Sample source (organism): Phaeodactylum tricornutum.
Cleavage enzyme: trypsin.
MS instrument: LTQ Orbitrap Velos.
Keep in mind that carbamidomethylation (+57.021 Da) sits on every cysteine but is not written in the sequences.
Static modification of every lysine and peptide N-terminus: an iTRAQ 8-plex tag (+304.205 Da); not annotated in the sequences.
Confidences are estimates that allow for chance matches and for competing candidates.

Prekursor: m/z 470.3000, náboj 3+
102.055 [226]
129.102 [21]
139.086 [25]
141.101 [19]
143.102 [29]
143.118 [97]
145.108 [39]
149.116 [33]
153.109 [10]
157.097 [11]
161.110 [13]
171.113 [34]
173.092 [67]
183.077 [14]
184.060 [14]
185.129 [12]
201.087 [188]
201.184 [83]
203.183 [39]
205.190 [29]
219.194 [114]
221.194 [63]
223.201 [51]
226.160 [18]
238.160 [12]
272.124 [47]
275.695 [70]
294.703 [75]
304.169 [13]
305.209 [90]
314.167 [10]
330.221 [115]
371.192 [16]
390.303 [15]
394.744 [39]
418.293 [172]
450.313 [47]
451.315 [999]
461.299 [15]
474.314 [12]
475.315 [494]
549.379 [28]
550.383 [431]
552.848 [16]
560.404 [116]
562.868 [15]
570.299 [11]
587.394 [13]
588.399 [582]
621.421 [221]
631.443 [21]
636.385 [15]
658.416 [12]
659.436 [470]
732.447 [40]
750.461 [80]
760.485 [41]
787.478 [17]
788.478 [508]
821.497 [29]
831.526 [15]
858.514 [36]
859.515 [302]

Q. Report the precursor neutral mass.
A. Using (m/z − 1.00728) × 3, the mass is 1407.878 Da.

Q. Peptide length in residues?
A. 8 amino acid residues.

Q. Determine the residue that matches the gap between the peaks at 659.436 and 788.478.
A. A residue mass of 129.043, that of glutamate (E), matches the observed gap of 129.042.

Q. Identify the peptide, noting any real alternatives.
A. LGLAEAVK
Match confidence: 0.99

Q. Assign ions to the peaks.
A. y1 (451.32), b3 (588.40), b5 (788.48), b2 (475.32), b4 (659.44), y2 (550.38), b6 (859.52), immonium E (102.06), y3 (621.42), internal AE (201.09), b1 (418.29), a3 (560.40), internal GL-CO (143.12), intact tag (305.21), y4 (750.46), y2^2+ (275.70), internal AE-CO (173.09), internal AEA (272.12), a5 (760.49), y4-H2O (732.45), internal GL (171.11), y5 (821.50), a4 (631.44), y1^2+ (226.16), internal GLAE (371.19), a1 (390.30), internal AE-H2O (183.08), internal LA (185.13), internal LAE (314.17)

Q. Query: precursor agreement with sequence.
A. From the calculated m/z, 470.3043, an error of -9.1 ppm follows.

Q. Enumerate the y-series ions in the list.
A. y1, y2, y3, y4 and y5.

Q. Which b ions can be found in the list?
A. b1, b2, b3, b4, b5 and b6.

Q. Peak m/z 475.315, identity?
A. That peak, m/z 475.315, is b2: the first 2 residues (LG), charge 1+.